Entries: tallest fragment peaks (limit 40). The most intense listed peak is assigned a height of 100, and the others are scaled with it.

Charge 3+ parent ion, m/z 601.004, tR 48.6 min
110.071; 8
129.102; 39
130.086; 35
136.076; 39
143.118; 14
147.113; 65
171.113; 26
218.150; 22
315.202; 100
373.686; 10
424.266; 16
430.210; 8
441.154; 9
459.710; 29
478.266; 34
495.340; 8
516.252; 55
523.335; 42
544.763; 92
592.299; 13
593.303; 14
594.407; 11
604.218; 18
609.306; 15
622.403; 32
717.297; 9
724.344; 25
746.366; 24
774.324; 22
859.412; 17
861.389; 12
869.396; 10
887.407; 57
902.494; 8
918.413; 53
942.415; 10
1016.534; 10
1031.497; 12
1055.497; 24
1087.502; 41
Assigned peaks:
147.11,y1 +K
902.49,y7
1016.53,y8 +N
424.27,b4
523.34,b5 +V
622.40,b6 +V
129.10,y1-H2O
130.09,y1-NH3
495.34,a5
594.41,a6
136.08,immonium Y
Leading candidate: RGPLVVYNEDK[GG]GIVK
Reliability: 90%
Elemental formula: C80H133N23O24; Calculated monoisotopic mass: 1799.9894 Da; Share of listed intensity explained: 28%; Cleavages seen: 6 of 14; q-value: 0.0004; Taxon: Phaffia rhodozyma; Residues the ladder does not order: R1-L4, E9-V14

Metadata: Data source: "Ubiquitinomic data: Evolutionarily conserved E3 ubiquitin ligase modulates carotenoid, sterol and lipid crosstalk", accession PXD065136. Organism: Phaffia rhodozyma. Sample conditions: strain: CBS 6938; material: cells; time: 12 h culture; extract: K-ε-GG ubiquitin remnant peptide enrichment. The protein sample was treated with trypsin for digestion. Fragmentation: HCD; instrument: Q Exactive HF-X.